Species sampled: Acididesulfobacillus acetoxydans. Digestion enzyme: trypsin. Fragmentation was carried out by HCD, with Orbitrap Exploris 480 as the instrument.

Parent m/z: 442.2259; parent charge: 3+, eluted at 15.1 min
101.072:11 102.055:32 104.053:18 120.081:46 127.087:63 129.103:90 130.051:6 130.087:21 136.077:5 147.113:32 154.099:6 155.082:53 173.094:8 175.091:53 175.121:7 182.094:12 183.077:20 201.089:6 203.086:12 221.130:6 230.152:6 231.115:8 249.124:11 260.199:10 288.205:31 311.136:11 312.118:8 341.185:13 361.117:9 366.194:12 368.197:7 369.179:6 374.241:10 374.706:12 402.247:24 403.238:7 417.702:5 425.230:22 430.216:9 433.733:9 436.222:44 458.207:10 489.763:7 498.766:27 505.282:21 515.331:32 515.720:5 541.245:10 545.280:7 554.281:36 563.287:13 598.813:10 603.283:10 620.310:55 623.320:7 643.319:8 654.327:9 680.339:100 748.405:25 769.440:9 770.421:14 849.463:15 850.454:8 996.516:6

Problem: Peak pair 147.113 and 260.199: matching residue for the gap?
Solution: The separation is 113.086, consistent with leucine or isoleucine (L/I) at residue mass 113.084.

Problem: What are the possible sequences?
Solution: {"QAEFTKDMNLK": 0.99}

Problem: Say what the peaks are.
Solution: 147.11: y(1)+, 260.20: y(2)+, 374.24: y(3)+, 505.28: y(4)+, 620.31: y(5)+, 748.41: y(6)+, 374.71: y(6)++, 425.23: y(7)++, 996.52: y(8)+, 498.77: y(8)++, 563.29: y(9)++, 129.10: y(1)-H2O+, 130.09: y(1)-NH3+, 603.28: y(5)-NH3+, 366.19: y(6)-NH3++, 489.76: y(8)-H2O++, 554.28: y(9)-H2O++, 182.09: b(2)-H2O+, 183.08: b(2)-NH3+, 311.14: b(3)-H2O+, 312.12: b(3)-NH3+, 458.21: b(4)-H2O+, 101.07: a(1)+, 436.22: p-H2O+++, 173.09: int(AE-CO), 201.09: int(AE), 221.13: int(FT-CO), 230.15: int(TK), 231.12: int(FT-H2O), 249.12: int(FT), 361.12: int(DMN), 102.06: immonium E, 104.05: immonium M, 120.08: immonium F

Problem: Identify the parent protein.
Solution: Flotillin, C-terminal domain protein (DEACI_0823, A0A8S0WWC2), residues 244 to 254.